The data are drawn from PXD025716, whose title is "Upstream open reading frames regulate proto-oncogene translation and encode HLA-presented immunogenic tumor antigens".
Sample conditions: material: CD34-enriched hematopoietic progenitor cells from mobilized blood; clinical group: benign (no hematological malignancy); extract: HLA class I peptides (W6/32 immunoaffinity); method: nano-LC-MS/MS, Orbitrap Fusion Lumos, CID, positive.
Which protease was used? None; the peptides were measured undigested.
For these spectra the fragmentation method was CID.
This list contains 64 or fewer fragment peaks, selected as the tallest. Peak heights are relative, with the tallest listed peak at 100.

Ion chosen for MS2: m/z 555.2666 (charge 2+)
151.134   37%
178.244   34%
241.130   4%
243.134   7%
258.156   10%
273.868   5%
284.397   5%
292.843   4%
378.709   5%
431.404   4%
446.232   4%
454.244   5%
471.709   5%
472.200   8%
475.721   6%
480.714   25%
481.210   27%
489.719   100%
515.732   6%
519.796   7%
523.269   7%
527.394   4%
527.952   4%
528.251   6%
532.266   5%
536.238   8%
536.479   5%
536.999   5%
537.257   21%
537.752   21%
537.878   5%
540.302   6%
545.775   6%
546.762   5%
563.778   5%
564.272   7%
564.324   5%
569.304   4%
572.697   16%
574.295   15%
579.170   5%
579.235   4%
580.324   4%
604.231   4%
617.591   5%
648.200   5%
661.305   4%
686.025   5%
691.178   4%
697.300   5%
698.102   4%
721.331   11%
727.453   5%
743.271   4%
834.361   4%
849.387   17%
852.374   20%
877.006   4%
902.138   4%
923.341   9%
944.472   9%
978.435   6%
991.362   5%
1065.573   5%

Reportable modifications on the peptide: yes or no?
Yes, it has oxidation on M6.

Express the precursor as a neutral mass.
Subtract 1.00728 from the m/z and multiply the result by 2: 1108.519 Da.

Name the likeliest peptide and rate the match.
TRTSQM[Oxidation]QEL (0.99)

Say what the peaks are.
m/z 536.238: y4
m/z 852.374: y7
m/z 258.156: b2
m/z 446.232: b4
m/z 574.295: b5
m/z 721.331: b6
m/z 849.387: b7
m/z 978.435: b8
m/z 489.719: b8(2+)
m/z 243.134: y2-18
m/z 834.361: y7-18
m/z 944.472: y8-64
m/z 241.130: b2-17
m/z 480.714: b8-18(2+)
m/z 481.210: b8-17(2+)
m/z 523.269: prec-64(2+)

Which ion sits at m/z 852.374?
The ion y7 accounts for m/z 852.374: the last 7 residues (TSQMQEL), charge 1+.

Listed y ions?
y4 and y7.

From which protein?
U4/U6 small nuclear ribonucleoprotein Prp4 (PRPF4, O43172), residues 206 to 214.

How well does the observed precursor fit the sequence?
The m/z calculates to 555.2664, so the error is +0.3 ppm.